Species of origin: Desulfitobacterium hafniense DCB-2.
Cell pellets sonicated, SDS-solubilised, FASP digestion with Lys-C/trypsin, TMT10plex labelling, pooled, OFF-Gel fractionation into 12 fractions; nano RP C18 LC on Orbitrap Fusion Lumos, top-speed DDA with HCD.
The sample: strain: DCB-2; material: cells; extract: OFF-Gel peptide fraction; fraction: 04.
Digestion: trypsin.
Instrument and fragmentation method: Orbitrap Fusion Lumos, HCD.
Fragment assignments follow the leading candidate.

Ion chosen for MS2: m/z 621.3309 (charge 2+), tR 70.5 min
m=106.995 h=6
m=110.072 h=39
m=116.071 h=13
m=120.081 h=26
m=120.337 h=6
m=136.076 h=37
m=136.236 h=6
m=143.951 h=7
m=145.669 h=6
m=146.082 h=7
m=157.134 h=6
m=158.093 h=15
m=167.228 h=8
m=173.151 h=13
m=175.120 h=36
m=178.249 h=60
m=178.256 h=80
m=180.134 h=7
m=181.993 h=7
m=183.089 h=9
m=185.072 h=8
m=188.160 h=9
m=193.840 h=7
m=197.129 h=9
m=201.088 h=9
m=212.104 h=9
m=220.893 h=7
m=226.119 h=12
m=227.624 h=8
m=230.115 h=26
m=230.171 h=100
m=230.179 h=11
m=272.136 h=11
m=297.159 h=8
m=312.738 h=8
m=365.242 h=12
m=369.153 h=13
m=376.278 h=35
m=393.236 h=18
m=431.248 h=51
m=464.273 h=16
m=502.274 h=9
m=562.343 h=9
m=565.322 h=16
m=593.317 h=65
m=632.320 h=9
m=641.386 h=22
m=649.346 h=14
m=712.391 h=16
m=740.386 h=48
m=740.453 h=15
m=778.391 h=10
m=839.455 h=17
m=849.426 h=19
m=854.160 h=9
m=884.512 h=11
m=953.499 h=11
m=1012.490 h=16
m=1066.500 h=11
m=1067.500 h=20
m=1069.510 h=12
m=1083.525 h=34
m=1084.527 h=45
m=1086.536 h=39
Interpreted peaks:
120.08: imm(F)
136.08: imm(Y)
158.09: y1-NH3
175.12: y1
230.17: intact tag
272.14: y2-NH3
365.24: a1
393.24: b1
464.27: b2
502.27: y4
565.32: a3
593.32: b3
632.32: y5-NH3
649.35: y5
712.39: a4
740.39: b4
778.39: y6
839.46: b5
849.43: y7
953.50: b6
Matches:
#1 [TMT6plex]-YAEFVNNR (0.99)
PTMs: a TMT 6/10/11-plex tag on the N-terminus; Mass error: +5.6 ppm; Share of listed intensity explained: 40%; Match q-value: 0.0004; From protein: Alkyl hydroperoxide reductase F subunit (Dhaf_0477, B8FTZ5); Protein's organism: Desulfitobacterium hafniense; Observed mass: 1240.647 Da; Stretches of unproven order: none